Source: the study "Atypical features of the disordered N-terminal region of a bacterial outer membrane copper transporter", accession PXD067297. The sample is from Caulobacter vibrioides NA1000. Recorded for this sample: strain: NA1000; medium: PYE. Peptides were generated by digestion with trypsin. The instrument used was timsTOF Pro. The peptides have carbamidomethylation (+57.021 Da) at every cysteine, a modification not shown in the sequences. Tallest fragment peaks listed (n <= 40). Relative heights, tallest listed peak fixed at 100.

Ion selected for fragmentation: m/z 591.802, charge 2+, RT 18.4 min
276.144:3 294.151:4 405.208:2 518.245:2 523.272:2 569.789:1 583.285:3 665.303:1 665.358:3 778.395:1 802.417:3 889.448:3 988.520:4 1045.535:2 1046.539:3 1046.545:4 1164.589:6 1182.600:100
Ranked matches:
1) HGVSHFITER | high
Elemental formula: C52H79N17O15
Theoretical neutral mass: 1181.5942 Da
Share of listed intensity explained: 92%
Bond coverage: 6 of 9
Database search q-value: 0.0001
Species: Caulobacter vibrioides
Order not shown by the fragments: F6-I7, T8-R10
Fragment annotation: b3-H2O 276.144; b3 294.151; y3 405.208; b5 518.245; y9++ 523.272; precursor-NH3++ 583.285; y5 665.358; b7 778.395; y6 802.417; y7 889.448; y8 988.520; y9 1045.535; y9 M+1 1046.539; precursor 1182.600